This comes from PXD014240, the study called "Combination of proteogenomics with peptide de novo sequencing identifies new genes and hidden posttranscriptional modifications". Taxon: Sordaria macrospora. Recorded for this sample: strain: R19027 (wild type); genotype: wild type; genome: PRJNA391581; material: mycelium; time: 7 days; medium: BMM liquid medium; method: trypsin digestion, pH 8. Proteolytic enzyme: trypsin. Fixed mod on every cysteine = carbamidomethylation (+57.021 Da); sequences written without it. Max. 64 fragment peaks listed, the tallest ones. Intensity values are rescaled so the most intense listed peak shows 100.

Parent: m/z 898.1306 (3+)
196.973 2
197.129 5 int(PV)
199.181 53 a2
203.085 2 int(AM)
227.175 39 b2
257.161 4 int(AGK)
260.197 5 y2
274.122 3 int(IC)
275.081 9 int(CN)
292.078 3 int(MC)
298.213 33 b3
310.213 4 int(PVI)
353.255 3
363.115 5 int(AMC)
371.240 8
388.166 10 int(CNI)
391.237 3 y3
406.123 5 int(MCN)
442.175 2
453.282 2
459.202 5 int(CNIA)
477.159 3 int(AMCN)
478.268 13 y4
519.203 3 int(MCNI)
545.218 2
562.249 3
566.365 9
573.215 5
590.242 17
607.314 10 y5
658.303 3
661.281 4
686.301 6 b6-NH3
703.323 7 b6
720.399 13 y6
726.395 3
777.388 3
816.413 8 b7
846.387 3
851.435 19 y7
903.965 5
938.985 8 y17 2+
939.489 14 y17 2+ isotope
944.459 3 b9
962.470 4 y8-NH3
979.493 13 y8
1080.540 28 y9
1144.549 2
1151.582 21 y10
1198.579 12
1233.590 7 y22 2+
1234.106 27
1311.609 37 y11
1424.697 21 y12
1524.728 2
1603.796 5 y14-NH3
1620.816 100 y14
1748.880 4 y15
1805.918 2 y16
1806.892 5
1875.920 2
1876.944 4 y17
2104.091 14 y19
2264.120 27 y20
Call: IIAMCNIAGKPVICATQMLESMIK, 0.99
Molecular formula: C115H202N30O33S5 | Monoisotopic mass: 2691.3654 Da | Mass error: +1.7 ppm | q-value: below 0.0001 | Protein match: Pyruvate kinase (SMACR_04927, A0A8S8ZME6) | Position in protein: 296-319 | Protein's organism: Sordaria macrospora | Neutral mass: 2691.370 Da | Order taken from the database: P11-V12, I23-K24